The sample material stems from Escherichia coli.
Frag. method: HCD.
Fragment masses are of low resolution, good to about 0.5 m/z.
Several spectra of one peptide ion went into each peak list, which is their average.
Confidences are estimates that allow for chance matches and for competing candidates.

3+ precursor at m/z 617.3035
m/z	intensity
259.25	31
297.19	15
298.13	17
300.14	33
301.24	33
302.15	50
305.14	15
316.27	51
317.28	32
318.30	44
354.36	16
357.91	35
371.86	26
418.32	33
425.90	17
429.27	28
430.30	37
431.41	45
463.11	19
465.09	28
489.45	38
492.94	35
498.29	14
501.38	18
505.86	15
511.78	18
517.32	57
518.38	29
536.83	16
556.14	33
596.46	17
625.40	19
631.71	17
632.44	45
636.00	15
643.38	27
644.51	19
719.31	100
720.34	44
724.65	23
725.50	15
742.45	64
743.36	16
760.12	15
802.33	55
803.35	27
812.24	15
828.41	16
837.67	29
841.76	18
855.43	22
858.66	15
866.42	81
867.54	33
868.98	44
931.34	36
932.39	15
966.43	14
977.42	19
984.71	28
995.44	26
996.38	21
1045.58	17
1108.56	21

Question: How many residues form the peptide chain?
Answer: A total of 16 residues.

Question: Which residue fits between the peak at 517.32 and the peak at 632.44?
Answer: The peaks are 115.12 apart, matching aspartate (D) with residue mass 115.03.

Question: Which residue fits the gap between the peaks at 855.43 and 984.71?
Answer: For a gap of 129.28, the match is glutamate (E), with residue mass 129.04.

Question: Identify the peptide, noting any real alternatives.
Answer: LADKQSVLEM(ox)SDVNER
Confidence: 99%

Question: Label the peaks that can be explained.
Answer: 418.32 -> y3, 517.32 -> y4, 259.25 -> y4(2+), 632.44 -> y5, 719.31 -> y6, 866.42 -> y7, 995.44 -> y8, 498.29 -> y8(2+), 1108.56 -> y9, 868.98 -> y15(2+), 300.14 -> b3, 643.38 -> b6, 742.45 -> b7, 371.86 -> b7(2+), 855.43 -> b8, 984.71 -> b9, 492.94 -> b9(2+), 625.40 -> b6-18, 556.14 -> y14(3+) or b5, 720.34 -> y6 13C, 743.36 -> b7 13C, 867.54 -> y7 13C, 996.38 -> y8 13C

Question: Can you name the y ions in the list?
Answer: y3, y4, y5, y6, y7, y8, y9 and y15.